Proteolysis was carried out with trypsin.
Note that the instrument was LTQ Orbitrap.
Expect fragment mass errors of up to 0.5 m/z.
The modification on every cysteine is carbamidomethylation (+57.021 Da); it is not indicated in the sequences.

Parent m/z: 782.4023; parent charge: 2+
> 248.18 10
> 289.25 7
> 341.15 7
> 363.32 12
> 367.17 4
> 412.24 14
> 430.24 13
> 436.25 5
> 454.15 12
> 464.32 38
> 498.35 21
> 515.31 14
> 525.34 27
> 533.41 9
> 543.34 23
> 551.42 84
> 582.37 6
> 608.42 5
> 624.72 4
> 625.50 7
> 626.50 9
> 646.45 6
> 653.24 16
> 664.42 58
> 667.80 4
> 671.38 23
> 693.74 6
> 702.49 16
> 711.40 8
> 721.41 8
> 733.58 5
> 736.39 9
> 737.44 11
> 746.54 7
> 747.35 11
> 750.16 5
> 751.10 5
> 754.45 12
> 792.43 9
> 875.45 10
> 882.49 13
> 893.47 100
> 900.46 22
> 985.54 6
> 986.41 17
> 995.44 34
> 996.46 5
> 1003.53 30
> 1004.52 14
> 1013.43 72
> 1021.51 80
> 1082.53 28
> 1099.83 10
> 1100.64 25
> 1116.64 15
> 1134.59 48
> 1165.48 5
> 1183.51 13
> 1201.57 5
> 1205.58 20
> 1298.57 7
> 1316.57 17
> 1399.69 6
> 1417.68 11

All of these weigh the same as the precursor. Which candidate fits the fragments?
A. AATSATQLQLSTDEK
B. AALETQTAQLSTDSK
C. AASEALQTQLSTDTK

C
Tally of matched b and y ions: 4 for A, 3 for B and 22 for C.

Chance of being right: 99%
Fragment annotation:
- 248.18: y2
- 363.32: y3
- 464.32: y4
- 551.42: y5
- 664.42: y6
- 792.43: y7
- 893.47: y8
- 1021.51: y9
- 1134.59: y10
- 1205.58: y11
- 667.80: y12^2+
- 711.40: y13^2+
- 430.24: b5
- 543.34: b6
- 671.38: b7
- 900.46: b9
- 1013.43: b10
- 1100.64: b11
- 1201.57: b12
- 1316.57: b13
- 1417.68: b14
- 533.41: y5-H2O
- 646.45: y6-H2O
- 875.45: y8-H2O
- 1003.53: y9-H2O
- 1116.64: y10-H2O
- 702.49: y13-H2O^2+
- 341.15: b4-H2O
- 412.24: b5-H2O
- 525.34: b6-H2O
- 653.24: b7-H2O
- 754.45: b8-H2O
- 882.49: b9-H2O
- 995.44: b10-H2O
- 1082.53: b11-H2O
- 1183.51: b12-H2O
- 1298.57: b13-H2O
- 1399.69: b14-H2O
- 515.31: a6
- 985.54: a10
- 1004.52: y9-H2O isotope